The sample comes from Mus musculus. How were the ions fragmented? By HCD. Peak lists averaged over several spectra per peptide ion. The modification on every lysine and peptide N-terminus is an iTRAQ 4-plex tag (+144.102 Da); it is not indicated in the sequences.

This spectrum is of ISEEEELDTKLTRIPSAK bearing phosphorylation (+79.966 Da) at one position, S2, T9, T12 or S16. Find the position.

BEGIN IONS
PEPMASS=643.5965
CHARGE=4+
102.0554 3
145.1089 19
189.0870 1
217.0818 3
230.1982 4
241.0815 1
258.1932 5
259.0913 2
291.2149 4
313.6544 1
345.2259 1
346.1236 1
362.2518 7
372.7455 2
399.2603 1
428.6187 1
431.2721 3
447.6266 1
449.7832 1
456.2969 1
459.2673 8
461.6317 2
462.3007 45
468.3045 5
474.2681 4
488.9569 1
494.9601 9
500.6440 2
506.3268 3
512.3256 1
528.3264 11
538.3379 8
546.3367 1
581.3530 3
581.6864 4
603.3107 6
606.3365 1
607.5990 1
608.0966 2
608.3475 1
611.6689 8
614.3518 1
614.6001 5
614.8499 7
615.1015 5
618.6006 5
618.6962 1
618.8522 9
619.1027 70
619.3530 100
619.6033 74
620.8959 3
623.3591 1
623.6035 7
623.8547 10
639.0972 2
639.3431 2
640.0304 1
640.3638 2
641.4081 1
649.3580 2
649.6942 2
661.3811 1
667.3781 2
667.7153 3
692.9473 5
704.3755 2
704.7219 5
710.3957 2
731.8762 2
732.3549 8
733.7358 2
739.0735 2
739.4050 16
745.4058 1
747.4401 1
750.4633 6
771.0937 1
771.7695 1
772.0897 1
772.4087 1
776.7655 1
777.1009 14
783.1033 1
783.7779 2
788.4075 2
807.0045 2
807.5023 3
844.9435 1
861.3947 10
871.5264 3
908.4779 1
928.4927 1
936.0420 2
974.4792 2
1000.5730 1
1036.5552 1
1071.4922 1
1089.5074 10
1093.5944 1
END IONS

The modification is located at S16, i.e. ISEEEELDTKLTRIPS[Phospho]AK. Take y4^2 at 313.6544, b13^3 at 611.6689 and b14^3 at 649.3580: this evidence fits S16 and not T12. b13^3 at 611.6689, b14^3 at 649.3580 and b10^2 at 731.8762: consistent with S16, not with T9. Supporting ion data: y10^3 at 494.9601, b6 at 861.3947 and b8 at 1089.5074. Fit: S16, not S2.

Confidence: 95%
Could also be: ISEEEELDTKLT[Phospho]RIPSAK (confidence 5%)
Fragment annotation under the best match: imm. E 102.0554 | intact tag 145.1089 | a1 230.1982 | b1 258.1932 | y1 291.2149 | y4^2 313.6544 | b2 345.2259 | internal-SEE 346.1236 | y2 362.2518 | y6-98^2 399.2603 | y3-98 431.2721 | y7-98^2 449.7832 | b3 474.2681 | y10^3 494.9601 | y8-98^2 506.3268 | y4-98 528.3264 | b4 603.3107 | b13^3 611.6689 | precursor-98^4 619.1027 | precursor-98^4+i 619.3530 | precursor-98^4+2i 619.6033 | precursor-18^4 639.0972 | precursor-17^4 639.3431 | y5-98 641.4081 | b14^3 649.3580 | b14^3+i 649.6942 | y10-98^2 692.9473 | b10^2 731.8762 | b5 732.3549 | y11-98^2 750.4633 | y12-98^2 807.0045 | y12-98^2+i 807.5023 | b6 861.3947 | y13-98^2 871.5264 | b13-17^2 908.4779 | y14-98^2 936.0420 | b7 974.4792 | y15-98^2 1000.5730 | b8-18 1071.4922 | b8 1089.5074